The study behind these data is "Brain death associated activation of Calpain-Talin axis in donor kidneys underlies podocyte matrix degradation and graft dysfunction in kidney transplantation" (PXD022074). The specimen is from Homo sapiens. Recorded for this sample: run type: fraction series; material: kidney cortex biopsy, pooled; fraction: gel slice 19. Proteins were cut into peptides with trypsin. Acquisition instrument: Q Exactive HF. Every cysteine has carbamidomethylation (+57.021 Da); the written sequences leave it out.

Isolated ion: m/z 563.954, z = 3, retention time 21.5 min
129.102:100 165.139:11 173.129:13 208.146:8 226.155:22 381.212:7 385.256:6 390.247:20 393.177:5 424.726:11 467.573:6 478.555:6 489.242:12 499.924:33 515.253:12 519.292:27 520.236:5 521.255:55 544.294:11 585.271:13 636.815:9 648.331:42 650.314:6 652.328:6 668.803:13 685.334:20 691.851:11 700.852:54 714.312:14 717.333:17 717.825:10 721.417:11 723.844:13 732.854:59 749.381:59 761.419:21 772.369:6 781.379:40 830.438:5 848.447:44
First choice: KPPM[+15.9949]DEKSLEESRK
ID confidence: almost certain
Chemical formula: C70H120N20O26S
Calculated mass: 1688.8403 Da
Explained intensity: 76%
Bond coverage: 10 of 13
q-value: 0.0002
Protein match: Glutathione S-transferase A2 (GSTA2, P09210)
Location: 205-218
Organism: Homo sapiens
Order taken from the database: P3-D5, S12-R13
Peak labels:
129.102 → y1-H2O
208.146 → b2-H2O
226.155 → b2
381.212 → y6++
390.247 → y3
424.726 → y7++
519.292 → y4
521.255 → y13+++
544.294 → y9-H2O++
585.271 → b5
648.331 → y5
650.314 → b6-CH4SO
700.852 → y12-CH4SO++
714.312 → b6
723.844 → y12-H2O++
732.854 → y12++
749.381 → y13-CH4SO++
761.419 → y6
772.369 → b13++
781.379 → y13++
830.438 → y7-H2O
848.447 → y7